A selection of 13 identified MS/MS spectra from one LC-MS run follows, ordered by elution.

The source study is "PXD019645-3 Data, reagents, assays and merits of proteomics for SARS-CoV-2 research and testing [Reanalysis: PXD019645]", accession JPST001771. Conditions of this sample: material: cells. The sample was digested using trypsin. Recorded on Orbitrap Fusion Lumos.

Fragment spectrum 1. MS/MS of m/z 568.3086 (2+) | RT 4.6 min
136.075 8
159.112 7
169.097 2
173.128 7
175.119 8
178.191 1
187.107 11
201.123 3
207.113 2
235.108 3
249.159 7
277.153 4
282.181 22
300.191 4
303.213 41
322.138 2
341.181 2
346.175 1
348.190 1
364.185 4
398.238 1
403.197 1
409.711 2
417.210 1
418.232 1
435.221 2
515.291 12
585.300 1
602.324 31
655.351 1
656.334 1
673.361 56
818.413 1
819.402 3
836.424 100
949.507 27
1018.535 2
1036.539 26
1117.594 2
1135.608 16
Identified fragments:
y(7): 836.424
y(6): 673.361
y(2): 303.213
y(5): 602.324
y(8): 949.507
y(9): 1036.539
b(3)-H2O: 282.181
parent: 1135.608
y(4): 515.291
b(2): 187.107
y(1): 175.119
Imm-Y: 136.075
int. IY-CO: 249.159
int. SI-CO: 173.128
a(2): 159.112
int. IY: 277.153
int. SIY: 364.185
b(3): 300.191
int. SI: 201.123
int. YA: 235.108
y(7)-NH3: 819.402
int. YA-CO: 207.113
y(9)-H2O: 1018.535
y(7)-H2O 2+: 409.711
int. SIYA: 435.221
b(2)-H2O: 169.097
int. YAS: 322.138
int. PDK: 341.181
int. IYA: 348.190
y(6)-NH3: 656.334
y(6)-H2O: 655.351
y(5)-NH3: 585.300
y(7)-H2O: 818.413
int. SIY-H2O: 346.175
Peptide candidates:
1) VSIYASPDKR: 0.99
PTMs: none

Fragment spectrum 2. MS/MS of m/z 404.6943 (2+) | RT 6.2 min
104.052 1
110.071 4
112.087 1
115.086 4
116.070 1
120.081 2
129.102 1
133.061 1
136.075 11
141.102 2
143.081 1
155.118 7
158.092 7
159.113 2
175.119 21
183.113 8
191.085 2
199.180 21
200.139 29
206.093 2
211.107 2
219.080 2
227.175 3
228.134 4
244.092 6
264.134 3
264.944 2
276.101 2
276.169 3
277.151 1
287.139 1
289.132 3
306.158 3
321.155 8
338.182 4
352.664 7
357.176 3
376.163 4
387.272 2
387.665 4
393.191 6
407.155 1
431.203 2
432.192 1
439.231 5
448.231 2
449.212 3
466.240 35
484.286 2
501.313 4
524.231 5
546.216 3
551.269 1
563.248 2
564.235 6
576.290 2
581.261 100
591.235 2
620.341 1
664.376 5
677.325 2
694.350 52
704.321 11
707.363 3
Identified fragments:
a(2): 200.139
y(1): 175.119
y(1)-NH3: 158.092
y(3): 393.191
y(4): 524.231
b(2): 228.134
y(3)-NH3: 376.163
y(2)-NH3: 289.132
y(2): 306.158
int. GMS: 276.101
b(2)-NH3: 211.107
y(5)-H2O: 563.248
int. MS-CO: 191.085
int. MS: 219.080
Imm-M: 104.052
Imm-R-NH3: 112.087
Peptide candidates:
1) NLGMSMR: 0.99
PTMs: none

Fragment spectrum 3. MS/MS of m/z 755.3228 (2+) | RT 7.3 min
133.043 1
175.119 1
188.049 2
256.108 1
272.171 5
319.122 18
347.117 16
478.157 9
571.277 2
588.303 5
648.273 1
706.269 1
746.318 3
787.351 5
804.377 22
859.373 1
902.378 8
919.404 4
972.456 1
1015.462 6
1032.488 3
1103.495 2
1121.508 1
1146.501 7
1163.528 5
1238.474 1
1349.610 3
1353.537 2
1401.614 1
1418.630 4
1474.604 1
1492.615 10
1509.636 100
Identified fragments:
parent: 1509.636
y(6): 804.377
a(2): 319.122
b(2): 347.117
b(3): 478.157
y(7)-NH3: 902.378
y(9)-NH3: 1146.501
y(8)-NH3: 1015.462
y(2): 272.171
y(4): 588.303
y(6)-NH3: 787.351
y(9): 1163.528
y(7): 919.404
y(8): 1032.488
y(10): 1349.610
parent-H2O 2+: 746.318
y(4)-NH3: 571.277
b(9): 1238.474
y(1): 175.119
b(5): 706.269
a(1): 133.043
Peptide candidates:
1) C(+57.02)WMIDSEC(+57.02)RPR: 0.99
PTMs: carbamidomethylation on C1 and carbamidomethylation on C8

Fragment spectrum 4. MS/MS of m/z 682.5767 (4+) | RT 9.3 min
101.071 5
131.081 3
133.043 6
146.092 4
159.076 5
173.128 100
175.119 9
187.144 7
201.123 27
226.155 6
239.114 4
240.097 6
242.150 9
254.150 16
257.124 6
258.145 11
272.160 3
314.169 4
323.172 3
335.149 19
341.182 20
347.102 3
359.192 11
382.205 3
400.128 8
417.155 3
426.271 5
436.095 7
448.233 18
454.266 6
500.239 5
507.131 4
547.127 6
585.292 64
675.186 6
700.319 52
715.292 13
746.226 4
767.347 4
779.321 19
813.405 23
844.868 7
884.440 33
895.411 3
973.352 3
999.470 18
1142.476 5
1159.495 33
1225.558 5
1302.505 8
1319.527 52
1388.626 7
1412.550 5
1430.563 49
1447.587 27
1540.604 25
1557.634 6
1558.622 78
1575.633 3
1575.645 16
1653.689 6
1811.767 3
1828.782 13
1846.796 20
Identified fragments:
y(1): 175.119
y(10): 1388.626
Imm-C(cam): 133.043
Imm-Q: 101.071
y(9): 1225.558
y(5): 767.347
Peptide candidates:
1) VDERPC(+57.02)IDQLLYSQDKHEYYR: 0.90
PTMs: carbamidomethylation on C6

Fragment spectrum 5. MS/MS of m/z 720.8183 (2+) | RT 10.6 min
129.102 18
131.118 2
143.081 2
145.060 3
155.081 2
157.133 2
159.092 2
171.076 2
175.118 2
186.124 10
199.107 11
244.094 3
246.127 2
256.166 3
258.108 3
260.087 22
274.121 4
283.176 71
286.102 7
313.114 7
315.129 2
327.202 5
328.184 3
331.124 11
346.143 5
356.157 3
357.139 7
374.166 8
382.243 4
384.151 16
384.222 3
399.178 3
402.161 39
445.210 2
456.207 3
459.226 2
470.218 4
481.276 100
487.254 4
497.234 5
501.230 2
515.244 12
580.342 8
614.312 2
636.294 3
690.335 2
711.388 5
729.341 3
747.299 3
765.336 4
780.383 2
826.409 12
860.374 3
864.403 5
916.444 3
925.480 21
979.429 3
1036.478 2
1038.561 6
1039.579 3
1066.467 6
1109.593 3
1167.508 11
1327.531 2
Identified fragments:
y(10): 1167.508
y(6)-H2O 2+: 374.166
y(9): 1066.467
y(7): 864.403
y(6): 765.336
b(2): 274.121
y(8): 979.429
y(5): 636.294
y(1): 175.118
a(2): 246.127
y(11): 1327.531
Peptide candidates:
1) IC(+57.02)TSDVEC(+57.02)LMGR: 0.90
PTMs: carbamidomethylation on C2 and carbamidomethylation on C8

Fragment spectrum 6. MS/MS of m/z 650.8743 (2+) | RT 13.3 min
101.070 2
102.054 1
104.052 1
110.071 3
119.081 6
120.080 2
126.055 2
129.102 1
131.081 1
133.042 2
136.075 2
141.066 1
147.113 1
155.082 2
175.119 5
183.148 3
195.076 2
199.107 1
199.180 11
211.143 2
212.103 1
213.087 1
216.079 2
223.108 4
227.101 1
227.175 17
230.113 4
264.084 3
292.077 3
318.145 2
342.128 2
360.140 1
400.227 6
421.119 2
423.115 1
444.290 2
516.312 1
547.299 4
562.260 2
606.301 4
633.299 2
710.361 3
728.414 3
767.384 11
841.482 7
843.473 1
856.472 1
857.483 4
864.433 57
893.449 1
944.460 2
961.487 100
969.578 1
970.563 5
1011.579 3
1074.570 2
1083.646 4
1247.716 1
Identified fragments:
y(9): 961.487
y(8): 864.433
b(2): 227.175
y(7): 767.384
a(2): 199.180
y(4): 400.227
y(1): 175.119
y(5): 547.299
y(6): 710.361
int. LP-CO: 183.148
int. PGY: 318.145
Imm-Y: 136.075
y(10): 1074.570
int. PGYFPA: 633.299
int. PG: 155.082
int. LP: 211.143
Imm-F: 120.080
y(9)-NH3: 944.460
Peptide candidates:
1) LLLPPGYFPAGR: 0.99
PTMs: none

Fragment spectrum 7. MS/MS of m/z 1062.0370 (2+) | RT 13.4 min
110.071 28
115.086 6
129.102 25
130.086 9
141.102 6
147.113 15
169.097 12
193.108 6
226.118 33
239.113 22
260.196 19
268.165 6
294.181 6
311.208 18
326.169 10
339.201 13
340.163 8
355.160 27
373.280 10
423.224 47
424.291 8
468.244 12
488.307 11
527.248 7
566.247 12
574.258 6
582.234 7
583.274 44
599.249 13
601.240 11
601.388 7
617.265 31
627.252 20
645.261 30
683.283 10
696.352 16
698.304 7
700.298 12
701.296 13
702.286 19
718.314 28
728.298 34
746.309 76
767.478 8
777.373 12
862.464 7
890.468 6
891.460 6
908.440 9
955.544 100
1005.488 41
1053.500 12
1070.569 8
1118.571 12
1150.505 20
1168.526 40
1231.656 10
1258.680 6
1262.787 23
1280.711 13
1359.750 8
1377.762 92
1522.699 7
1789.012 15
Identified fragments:
y(8): 955.544
y(12): 1377.762
b(7): 746.309
int. PPLD: 423.224
int. PQELD: 583.274
b(11): 1168.526
b(7)-H2O: 728.298
int. PQ: 226.118
a(6): 617.265
b(6): 645.261
a(7): 718.314
Imm-H: 110.071
int. PQE: 355.160
y(1)-H2O: 129.102
int. TH: 239.113
b(6)-H2O: 627.252
b(11)-H2O: 1150.505
y(2): 260.196
int. PQELDI: 696.352
y(1): 147.113
y(11): 1280.711
b(10): 1053.500
int. PQEL: 468.244
y(4): 488.307
int. PLD: 326.169
y(3): 373.280
y(1)-NH3: 130.086
int. THT: 340.163
y(9): 1070.569
y(12)-H2O: 1359.750
y(5): 601.388
b(10) 2+: 527.248
Peptide candidates:
1) GDSFTHTPPLDPQELDILK: 0.99
PTMs: none

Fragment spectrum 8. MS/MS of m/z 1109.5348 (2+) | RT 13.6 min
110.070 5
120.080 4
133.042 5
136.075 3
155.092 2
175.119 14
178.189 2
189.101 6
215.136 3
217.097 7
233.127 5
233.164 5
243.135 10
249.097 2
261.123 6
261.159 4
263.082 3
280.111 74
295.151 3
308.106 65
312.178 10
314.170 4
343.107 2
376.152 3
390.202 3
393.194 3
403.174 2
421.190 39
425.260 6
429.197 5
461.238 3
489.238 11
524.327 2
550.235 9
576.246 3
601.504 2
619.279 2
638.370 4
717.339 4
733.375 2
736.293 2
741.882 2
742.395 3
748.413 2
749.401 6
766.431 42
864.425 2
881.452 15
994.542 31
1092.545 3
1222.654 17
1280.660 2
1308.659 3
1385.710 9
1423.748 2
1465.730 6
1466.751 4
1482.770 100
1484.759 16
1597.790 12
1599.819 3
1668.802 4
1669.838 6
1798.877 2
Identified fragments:
y(12): 1482.770
a(2): 280.111
b(2): 308.106
y(6): 766.431
b(3): 421.190
y(8): 994.542
y(10): 1222.654
y(7): 881.452
y(1): 175.119
y(13): 1597.790
int. LE: 243.135
y(2): 312.178
y(11): 1385.710
b(4): 550.235
y(3): 425.260
y(6)-NH3: 749.401
int. PY: 261.123
y(12)-NH3: 1465.730
a(1): 133.042
int. LEAD: 429.197
int. FL-CO: 233.164
Imm-H: 110.070
int. PY-CO: 233.127
int. FL: 261.159
y(5): 638.370
int. LEA: 314.170
int. PYIDID: 717.339
Imm-F: 120.080
a(3): 393.194
Imm-Y: 136.075
y(9)-NH3: 1092.545
y(2)-NH3: 295.151
int. FLEA: 461.238
int. DPY: 376.152
int. FLE: 390.202
y(12) 2+: 741.882
y(12)-NH3 2+: 733.375
y(4): 524.327
y(7)-NH3: 864.425
b(3)-H2O: 403.174
b(6): 736.293
Peptide candidates:
1) C(+57.02)FLEADPYIDIDQNVLHR: 0.99
PTMs: carbamidomethylation on C1

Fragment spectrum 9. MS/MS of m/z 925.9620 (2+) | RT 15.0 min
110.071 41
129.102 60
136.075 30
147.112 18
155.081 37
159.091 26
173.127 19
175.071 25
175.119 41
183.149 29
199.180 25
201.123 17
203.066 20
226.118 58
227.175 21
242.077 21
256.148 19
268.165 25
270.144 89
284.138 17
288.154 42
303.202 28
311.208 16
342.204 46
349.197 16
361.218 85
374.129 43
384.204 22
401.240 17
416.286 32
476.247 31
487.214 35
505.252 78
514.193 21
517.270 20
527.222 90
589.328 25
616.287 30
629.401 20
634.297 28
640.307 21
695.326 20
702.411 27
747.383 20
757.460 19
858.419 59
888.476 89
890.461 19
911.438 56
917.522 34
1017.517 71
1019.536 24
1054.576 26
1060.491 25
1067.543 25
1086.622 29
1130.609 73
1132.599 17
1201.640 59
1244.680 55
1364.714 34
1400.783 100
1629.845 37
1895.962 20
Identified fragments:
y(1)-H2O: 129.102
y(11): 1201.640
b(4): 374.129
b(5): 487.214
y(12): 1364.714
y(4): 416.286
Imm-Y: 136.075
y(10): 1086.622
y(3): 303.202
a(2): 175.071
b(3)-H2O: 242.077
y(6): 629.401
b(2): 203.066
y(7): 757.460
y(1): 147.112
Peptide candidates:
1) DSGNLYDSEIQNVLGVK: 0.99
PTMs: none

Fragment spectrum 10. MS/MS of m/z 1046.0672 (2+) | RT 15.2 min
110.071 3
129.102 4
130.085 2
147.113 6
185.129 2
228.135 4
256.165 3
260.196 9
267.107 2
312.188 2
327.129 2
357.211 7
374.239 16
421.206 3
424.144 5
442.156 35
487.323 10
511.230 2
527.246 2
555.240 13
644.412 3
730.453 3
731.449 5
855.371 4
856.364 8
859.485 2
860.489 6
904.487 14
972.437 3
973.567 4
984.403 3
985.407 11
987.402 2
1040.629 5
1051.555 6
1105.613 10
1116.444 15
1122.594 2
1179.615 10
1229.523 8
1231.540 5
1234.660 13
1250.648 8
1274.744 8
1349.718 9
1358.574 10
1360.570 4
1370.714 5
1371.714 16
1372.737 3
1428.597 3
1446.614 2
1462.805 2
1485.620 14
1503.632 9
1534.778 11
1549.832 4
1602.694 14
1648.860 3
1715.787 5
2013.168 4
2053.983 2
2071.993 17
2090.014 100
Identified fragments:
y(8): 904.487
y(11): 1179.615
y(13): 1349.718
y(12): 1250.648
y(9): 1051.555
y(15): 1549.832
y(10): 1122.594
y(14): 1462.805
Peptide candidates:
1) TQQLASIVAGAFPPSAIYTR: 0.90
PTMs: none

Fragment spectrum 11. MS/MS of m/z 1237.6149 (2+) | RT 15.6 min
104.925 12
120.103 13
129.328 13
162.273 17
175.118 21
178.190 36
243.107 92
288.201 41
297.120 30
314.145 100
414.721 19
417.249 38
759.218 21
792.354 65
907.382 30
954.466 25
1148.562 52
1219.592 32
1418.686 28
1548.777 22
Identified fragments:
b(3): 314.145
b(2): 243.107
y(6): 792.354
y(9): 1148.562
y(2): 288.201
y(3): 417.249
y(10): 1219.592
b(3)-NH3: 297.120
y(7): 907.382
y(12): 1418.686
y(1): 175.118
Peptide candidates:
1) NQALTSLAQEAQALKDEMDELR: 0.90
PTMs: none

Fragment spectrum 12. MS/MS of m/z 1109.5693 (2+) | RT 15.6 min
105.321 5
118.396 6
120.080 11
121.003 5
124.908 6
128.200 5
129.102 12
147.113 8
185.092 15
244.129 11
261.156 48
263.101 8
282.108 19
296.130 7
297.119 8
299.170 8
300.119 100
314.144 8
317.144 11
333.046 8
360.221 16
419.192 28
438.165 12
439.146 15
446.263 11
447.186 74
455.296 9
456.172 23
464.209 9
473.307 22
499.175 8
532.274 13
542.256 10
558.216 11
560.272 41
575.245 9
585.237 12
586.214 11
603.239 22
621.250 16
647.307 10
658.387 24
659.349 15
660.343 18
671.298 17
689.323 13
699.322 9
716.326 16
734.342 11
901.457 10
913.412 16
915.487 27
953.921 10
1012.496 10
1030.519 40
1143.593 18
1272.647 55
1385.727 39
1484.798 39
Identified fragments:
int. PSD: 300.119
int. PSDF: 447.186
y(11): 1272.647
y(2): 261.156
int. PSDFI: 560.272
y(9): 1030.519
y(13): 1484.798
y(12): 1385.727
y(8): 915.487
y(6): 658.387
b(5)-H2O: 456.172
y(4): 473.307
b(6)-H2O: 603.239
int. PSD-H2O: 282.108
y(10): 1143.593
b(7)-H2O: 716.326
b(6): 621.250
y(3): 360.221
int. SP: 185.092
y(1)-H2O: 129.102
a(3): 244.129
b(7): 734.342
Imm-F: 120.080
y(9)-H2O: 1012.496
y(4)-H2O: 455.296
int. QGQ: 314.144
y(1): 147.113
int. DF: 263.101
int. GQL: 299.170
Peptide candidates:
1) SSPSDFIVIEIDEQGQLVNK: 0.99
PTMs: none

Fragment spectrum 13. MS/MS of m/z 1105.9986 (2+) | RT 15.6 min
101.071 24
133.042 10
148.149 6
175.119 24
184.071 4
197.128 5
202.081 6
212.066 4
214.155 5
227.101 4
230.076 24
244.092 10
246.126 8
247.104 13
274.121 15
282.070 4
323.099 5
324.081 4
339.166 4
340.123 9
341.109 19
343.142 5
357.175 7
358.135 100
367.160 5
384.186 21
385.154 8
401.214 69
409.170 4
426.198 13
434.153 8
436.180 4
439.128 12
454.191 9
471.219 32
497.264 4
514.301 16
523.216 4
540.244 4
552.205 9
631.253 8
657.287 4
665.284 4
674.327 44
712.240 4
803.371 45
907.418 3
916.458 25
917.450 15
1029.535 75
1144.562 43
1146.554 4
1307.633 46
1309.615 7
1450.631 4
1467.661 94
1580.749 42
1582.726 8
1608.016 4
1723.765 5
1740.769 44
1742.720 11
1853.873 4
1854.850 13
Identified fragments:
b(3): 358.135
y(11): 1467.661
y(8): 1029.535
y(3): 401.214
y(10): 1307.633
y(6): 803.371
y(5): 674.327
y(13): 1740.769
y(9): 1144.562
y(12): 1580.749
b(4): 471.219
y(7): 916.458
b(2): 230.076
y(1): 175.119
Imm-Q: 101.071
y(3)-NH3: 384.186
b(3)-NH3: 341.109
y(4): 514.301
int. LC(+57.02): 274.121
int. C(+57.02)YD: 439.128
int. DQ: 244.092
Imm-C(cam): 133.042
b(4)-NH3: 454.191
b(3)-H2O: 340.123
int. LC(+57.02)-CO: 246.126
b(5): 631.253
int. C(+57.02)LC(+57.02): 434.153
int. DQL: 357.175
a(2): 202.081
y(13)-NH3: 1723.765
int. PE: 227.101
y(11)-NH3: 1450.631
b(2)-H2O: 212.066
y(4)-NH3: 497.264
y(14): 1853.873
Peptide candidates:
1) NDQLC(+57.02)LC(+57.02)YDLLEC(+57.02)LPER: 0.99
PTMs: carbamidomethylation on C5, carbamidomethylation on C7 and carbamidomethylation on C13